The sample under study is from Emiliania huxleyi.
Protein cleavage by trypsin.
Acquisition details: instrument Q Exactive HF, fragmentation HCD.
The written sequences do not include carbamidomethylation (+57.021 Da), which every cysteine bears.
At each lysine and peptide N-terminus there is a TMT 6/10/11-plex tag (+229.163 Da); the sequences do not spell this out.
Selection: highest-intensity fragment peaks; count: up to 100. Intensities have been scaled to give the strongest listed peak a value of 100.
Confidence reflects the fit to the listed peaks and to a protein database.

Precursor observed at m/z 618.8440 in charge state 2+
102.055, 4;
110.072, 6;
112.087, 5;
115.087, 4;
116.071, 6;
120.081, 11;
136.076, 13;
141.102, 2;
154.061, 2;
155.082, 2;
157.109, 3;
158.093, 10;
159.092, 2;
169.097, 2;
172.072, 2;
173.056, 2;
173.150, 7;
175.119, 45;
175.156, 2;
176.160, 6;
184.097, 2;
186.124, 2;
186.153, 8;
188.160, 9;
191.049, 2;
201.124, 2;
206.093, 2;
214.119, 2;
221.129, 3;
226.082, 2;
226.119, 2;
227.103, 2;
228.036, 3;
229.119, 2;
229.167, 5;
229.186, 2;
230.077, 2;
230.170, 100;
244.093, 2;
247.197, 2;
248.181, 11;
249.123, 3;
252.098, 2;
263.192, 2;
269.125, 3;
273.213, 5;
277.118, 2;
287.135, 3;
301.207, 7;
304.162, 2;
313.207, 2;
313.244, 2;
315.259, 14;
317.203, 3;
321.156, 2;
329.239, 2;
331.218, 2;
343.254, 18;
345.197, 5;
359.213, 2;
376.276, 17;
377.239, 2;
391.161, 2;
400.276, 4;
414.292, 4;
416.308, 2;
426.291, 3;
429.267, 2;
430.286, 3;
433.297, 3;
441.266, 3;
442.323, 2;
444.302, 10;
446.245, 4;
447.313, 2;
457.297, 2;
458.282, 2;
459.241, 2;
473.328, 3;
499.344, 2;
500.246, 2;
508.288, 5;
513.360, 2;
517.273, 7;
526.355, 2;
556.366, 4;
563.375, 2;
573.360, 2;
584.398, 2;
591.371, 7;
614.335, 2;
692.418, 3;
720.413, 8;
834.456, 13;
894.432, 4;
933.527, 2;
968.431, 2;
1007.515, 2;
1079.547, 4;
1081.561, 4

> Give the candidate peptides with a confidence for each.
LTFENVER
Estimated confidence: confident

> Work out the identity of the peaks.
102.055 -> imm E, 112.087 -> imm R-NH3, 120.081 -> imm F, 157.109 -> y1-H2O+, 158.093 -> y1-NH3+, 175.119 -> y1+, 230.170 -> cleaved tag, 287.135 -> y2-NH3+, 304.162 -> y2+, 315.259 -> a1+, 343.254 -> b1+, 391.161 -> int FEN, 416.308 -> a2+, 426.291 -> b2-H2O+, 444.302 -> b2+, 500.246 -> y4-NH3+, 517.273 -> y4+, 563.375 -> a3+, 573.360 -> b3-H2O+, 591.371 -> b3+, 692.418 -> a4+, 720.413 -> b4+, 834.456 -> b5+, 894.432 -> y7+, 933.527 -> b6+